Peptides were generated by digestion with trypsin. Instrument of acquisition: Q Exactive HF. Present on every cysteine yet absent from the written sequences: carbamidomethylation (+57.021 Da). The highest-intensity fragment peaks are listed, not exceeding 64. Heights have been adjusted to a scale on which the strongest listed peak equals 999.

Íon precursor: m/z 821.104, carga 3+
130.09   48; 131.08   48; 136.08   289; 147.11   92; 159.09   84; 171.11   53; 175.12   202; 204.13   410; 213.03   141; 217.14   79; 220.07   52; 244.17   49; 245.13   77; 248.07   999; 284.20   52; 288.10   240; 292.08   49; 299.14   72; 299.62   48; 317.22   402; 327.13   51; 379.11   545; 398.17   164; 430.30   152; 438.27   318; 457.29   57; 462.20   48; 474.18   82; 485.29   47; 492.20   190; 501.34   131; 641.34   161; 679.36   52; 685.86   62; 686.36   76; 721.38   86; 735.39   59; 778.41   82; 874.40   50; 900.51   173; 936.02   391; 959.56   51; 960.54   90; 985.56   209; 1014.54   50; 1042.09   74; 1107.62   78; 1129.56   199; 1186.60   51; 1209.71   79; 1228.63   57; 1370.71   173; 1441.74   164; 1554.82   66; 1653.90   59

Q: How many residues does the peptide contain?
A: The peptide has 23 residues.

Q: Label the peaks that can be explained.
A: 147.11: y1; 204.13: y2; 317.22: y3; 430.30: y4; 501.34: y5; 1209.71: y12; 900.51: y17(2+); 936.02: y18(2+); 985.56: y19(2+); 1042.09: y20(2+); 1107.62: y21(2+); 248.07: b2; 379.11: b3; 492.20: b4; 130.09: y1-NH3; 474.18: b4-H2O; 220.07: a2; 171.11: int VA; 217.14: int ML-CO; 245.13: int ML; 284.20: int LVA; 292.08: int CM; 136.08: Imm-Y

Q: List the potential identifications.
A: SCMLVAGDVYRPAAIDQLAILGK, 0.99

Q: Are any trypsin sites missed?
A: It has none.

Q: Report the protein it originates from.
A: signal-recognition-particle GTPase (KK1_010379, A0A151TVS0), residues 205 to 227.

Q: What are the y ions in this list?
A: y1, y2, y3, y4, y5, y12, y17, y18, y19, y20 and y21.

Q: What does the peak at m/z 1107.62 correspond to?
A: That peak, m/z 1107.62, is y21(2+): the last 21 residues (MLVAGDVYRPAAIDQLAILGK), charge 2+.